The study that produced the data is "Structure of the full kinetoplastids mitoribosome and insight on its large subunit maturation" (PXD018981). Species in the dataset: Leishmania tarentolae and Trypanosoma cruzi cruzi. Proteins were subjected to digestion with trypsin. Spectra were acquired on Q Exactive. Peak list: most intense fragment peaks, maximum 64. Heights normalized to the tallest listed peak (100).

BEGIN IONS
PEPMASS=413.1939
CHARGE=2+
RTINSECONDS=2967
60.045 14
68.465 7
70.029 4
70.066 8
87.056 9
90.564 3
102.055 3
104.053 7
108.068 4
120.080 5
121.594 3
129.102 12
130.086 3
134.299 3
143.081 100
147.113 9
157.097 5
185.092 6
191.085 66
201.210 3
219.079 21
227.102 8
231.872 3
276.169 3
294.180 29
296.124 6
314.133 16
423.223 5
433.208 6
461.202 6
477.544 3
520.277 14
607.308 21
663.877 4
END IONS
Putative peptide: SMSPEFK
Confidence in the match: secure
Mods: none; Formula: C36H56N8O12S; Error: -0.7 ppm; Share of listed intensity explained: 64%; Cleavages seen: 5 of 6; Precursor neutral mass: 824.373 Da
Fragment matches: 60.05: a1 | 70.07: imm. P | 102.06: imm. E | 104.05: imm. M | 120.08: imm. F | 129.10: y1-H2O | 130.09: y1-NH3 | 147.11: y1 | 157.10: internal SP-CO | 185.09: internal SP | 191.09: a2 | 219.08: b2 | 227.10: internal PE | 276.17: y2-H2O | 294.18: y2 | 296.12: internal SPE-H2O | 314.13: internal SPE | 423.22: y3 | 461.20: internal SPEF | 520.28: y4 | 607.31: y5